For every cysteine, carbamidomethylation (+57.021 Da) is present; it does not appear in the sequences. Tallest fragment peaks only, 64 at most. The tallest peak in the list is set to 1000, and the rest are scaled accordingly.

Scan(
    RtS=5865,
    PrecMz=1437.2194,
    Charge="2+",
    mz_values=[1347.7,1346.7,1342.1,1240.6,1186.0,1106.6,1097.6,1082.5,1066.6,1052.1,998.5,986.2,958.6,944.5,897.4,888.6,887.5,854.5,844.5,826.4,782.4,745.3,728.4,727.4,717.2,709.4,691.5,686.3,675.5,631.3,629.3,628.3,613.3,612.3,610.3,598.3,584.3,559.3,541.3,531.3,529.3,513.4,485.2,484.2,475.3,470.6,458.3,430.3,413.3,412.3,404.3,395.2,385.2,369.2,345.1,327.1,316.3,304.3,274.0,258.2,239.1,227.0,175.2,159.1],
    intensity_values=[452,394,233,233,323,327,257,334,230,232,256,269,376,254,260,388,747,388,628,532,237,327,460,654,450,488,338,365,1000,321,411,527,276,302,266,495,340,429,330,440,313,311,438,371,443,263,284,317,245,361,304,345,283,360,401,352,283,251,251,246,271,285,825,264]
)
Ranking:
1) TLTGGESVVVATWPEPSGFAPDTVATQR (high)
Elemental formula: C127H197N33O43
Monoisotopic mass: 2872.4243 Da
Precursor mass error: -0.0 ppm
Bond coverage: 12 of 27
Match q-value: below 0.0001
Protein: Valine--tRNA ligase (valS, I7G5N8)
Organism: Mycolicibacterium smegmatis
Observed mass: 2872.424 Da
Residues the ladder does not order: T1-T3, S7-V8, V10-E15, P16-F19, P21-D22, T23-V24, T26-Q27
Annotated peaks:
175.2 → y1
404.3 → y3
475.3 → y4
675.5 → y6
887.5 → y8
958.6 → y9
1346.7 → y13
316.3 → b3
430.3 → b5
559.3 → b6
745.3 → b8
844.5 → b9
458.3 → y4-17
412.3 → b5-18
541.3 → b6-18
628.3 → b7-18
727.4 → b8-18
1097.6 → b12-18
531.3 → a6
159.1 → imm(W)
888.6 → y8 M+1

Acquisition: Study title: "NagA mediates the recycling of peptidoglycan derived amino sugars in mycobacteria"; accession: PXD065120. Species of origin: Mycolicibacterium smegmatis. Sample details: material: whole cells; medium: Middlebrook 7H9; time: mid-exponential phase (OD600 0.8); genotype: wild type. For digestion, trypsin was used. Spectra from Orbitrap Fusion. Fragment masses are of low resolution, good to about 0.5 m/z.